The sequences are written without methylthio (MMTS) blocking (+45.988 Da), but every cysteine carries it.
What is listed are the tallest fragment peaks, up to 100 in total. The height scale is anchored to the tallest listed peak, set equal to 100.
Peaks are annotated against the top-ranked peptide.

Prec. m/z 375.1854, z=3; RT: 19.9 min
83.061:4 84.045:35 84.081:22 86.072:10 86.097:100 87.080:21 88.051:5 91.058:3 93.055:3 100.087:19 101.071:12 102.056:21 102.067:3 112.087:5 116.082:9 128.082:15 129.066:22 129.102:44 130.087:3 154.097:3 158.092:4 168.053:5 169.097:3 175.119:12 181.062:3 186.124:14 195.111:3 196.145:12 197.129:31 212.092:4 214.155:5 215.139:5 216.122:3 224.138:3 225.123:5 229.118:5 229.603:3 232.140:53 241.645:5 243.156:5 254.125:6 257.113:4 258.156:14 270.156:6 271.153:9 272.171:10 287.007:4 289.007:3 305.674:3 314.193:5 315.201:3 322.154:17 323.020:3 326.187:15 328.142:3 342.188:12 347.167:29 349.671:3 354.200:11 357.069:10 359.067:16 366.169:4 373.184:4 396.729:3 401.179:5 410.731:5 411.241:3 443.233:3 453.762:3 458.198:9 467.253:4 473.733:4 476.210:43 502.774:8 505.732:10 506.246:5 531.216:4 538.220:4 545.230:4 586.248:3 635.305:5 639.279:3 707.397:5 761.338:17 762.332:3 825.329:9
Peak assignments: 84.05 (Imm-E-H2O); 84.08 (Imm-K-NH3); 86.10 (Imm-L/I); 102.06 (Imm-E); 112.09 (Imm-R-NH3); 158.09 (y1-NH3+); 175.12 (y1+); 258.16 (y2-CH4SO+); 322.15 (y2+); 373.18 (y3-CH4SO+); 467.25 (b5-H2O+); 473.73 (y9-CH4SO++); 505.73 (y9++); 538.22 (y4+); 639.28 (y5+); 761.34 (y7-CH4SO+); 825.33 (y7+)
Candidate: IGKGETTDM(ox)R, probability 98%
Mods: oxidation on M9
Calculated mass: 1122.5339 Da
Error: +0.4 ppm
Matched intensity: 32%
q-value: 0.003
Taxon: Saccharomyces cerevisiae
Observed mass: 1122.534 Da
Order not fixed by the main ion series: G2-K3, G4-E5, T7-D8

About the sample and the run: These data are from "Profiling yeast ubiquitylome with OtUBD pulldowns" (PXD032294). Sampled organism(s): Saccharomyces cerevisiae. The proteins underwent trypsin digestion. The spectra were recorded on Q Exactive.